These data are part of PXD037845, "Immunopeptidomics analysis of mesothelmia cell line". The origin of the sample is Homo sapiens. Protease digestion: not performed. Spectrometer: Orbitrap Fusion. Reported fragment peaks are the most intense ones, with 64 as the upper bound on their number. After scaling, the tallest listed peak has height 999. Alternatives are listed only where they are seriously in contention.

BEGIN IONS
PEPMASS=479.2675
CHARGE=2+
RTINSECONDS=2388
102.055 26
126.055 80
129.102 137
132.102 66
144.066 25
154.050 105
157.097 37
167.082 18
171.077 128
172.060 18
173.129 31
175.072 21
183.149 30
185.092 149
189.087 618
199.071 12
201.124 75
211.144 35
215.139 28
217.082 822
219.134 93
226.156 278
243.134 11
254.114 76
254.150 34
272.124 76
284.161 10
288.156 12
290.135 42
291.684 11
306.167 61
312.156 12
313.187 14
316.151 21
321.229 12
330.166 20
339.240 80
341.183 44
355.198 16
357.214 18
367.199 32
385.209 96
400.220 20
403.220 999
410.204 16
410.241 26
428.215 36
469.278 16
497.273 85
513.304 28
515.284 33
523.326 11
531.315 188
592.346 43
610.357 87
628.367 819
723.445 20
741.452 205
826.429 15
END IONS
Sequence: SELPKPSSI - confident
Molecular formula: C42H72N10O15 | Theoretical neutral mass: 956.5179 Da | Error: +2.7 ppm | Backbone bonds with an ion: 7 of 8 | Taxon: Homo sapiens | Order not shown by the fragments: S1-E2
Labelled peaks:
| m/z | ion |
|---|---|
| 132.102 | y1 +I |
| 219.134 | y2 +S |
| 306.167 | y3 +S |
| 403.220 | y4 +P |
| 531.315 | y5 +K |
| 628.367 | y6 +P |
| 741.452 | y7 +L |
| 217.082 | b2 +SE |
| 330.166 | b3 +L |
| 826.429 | b8 |
| 201.124 | y2-H2O |
| 288.156 | y3-H2O |
| 385.209 | y4-H2O |
| 513.304 | y5-H2O |
| 610.357 | y6-H2O |
| 723.445 | y7-H2O |
| 199.071 | b2-H2O |
| 312.156 | b3-H2O |
| 189.087 | a2 |
| 157.097 | internal PS-CO |
| 167.082 | internal PS-H2O |
| 175.072 | internal SS |
| 183.149 | internal LP-CO |
| 185.092 | internal PS |
| 211.144 | internal LP |
| 215.139 | internal EL-CO |
| 226.156 | internal PK |
| 243.134 | internal EL |
| 254.114 | internal PSS-H2O |
| 272.124 | internal PSS |
| 313.187 | internal KPS |
| 339.240 | internal LPK |
| 400.220 | internal KPSS |
| 410.241 | internal PKPS |
| 497.273 | internal PKPSS |
| 102.055 | Imm-E |